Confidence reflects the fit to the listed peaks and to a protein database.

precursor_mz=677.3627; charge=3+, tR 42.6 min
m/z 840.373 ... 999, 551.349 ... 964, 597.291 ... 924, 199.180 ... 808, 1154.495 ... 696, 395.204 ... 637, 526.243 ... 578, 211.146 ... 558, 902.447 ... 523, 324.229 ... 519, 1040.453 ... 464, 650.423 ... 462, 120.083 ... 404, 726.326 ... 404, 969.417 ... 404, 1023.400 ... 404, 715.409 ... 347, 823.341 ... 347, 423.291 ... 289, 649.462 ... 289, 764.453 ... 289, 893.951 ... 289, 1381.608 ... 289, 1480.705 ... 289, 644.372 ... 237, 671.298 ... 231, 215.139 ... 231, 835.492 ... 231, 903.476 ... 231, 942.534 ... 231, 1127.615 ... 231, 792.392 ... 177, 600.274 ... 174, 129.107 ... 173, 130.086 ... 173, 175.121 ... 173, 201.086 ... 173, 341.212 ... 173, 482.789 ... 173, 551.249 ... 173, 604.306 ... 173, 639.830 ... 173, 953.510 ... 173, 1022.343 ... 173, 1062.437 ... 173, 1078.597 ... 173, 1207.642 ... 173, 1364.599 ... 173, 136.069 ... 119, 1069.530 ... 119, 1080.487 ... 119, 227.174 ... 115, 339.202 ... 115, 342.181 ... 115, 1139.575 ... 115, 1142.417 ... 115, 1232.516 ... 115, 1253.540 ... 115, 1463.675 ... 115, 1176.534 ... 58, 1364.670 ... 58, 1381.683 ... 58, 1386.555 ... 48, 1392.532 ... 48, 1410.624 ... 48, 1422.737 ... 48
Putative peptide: IIPILVGAVNAENEAMYGR
Assignment confidence: almost certain, 99%
PTMs: none; Theoretical neutral mass: 2029.0666 Da; From protein: Uncharacterized protein (CEY00_Acc29198, A0A2R6PIY8); Species: Actinidia chinensis; Order not shown by the fragments: G7-A8, Y17-G18
Peaks accounted for: [(175.121, "y1"), (199.180, "a2"), (201.086, "internal AE"), (211.146, "internal IP"), (227.174, "b2"), (324.229, "b3"), (342.181, "internal GAVN"), (395.204, "y3"), (526.243, "y4"), (597.291, "y5"), (649.462, "b6"), (726.326, "y6"), (823.341, "y7-NH3"), (840.373, "y7"), (893.951, "y17-NH3²⁺"), (902.447, "y17²⁺"), (969.417, "y8"), (1023.400, "y9-NH3"), (1040.453, "y9"), (1154.495, "y10"), (1253.540, "y11"), (1364.599, "y13-NH3"), (1381.608, "y13"), (1463.675, "y14-NH3"), (1480.705, "y14")]

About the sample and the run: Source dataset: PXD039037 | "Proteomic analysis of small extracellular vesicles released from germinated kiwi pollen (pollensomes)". Sample from Actinidia chinensis. Conditions of this sample: material: extracellular vesicles from pollen; treatment: germinated pollen; medium: germination medium (10% sucrose, boric acid, calcium nitrate). Digest: trypsin. Instrument for these spectra: TripleTOF 6600.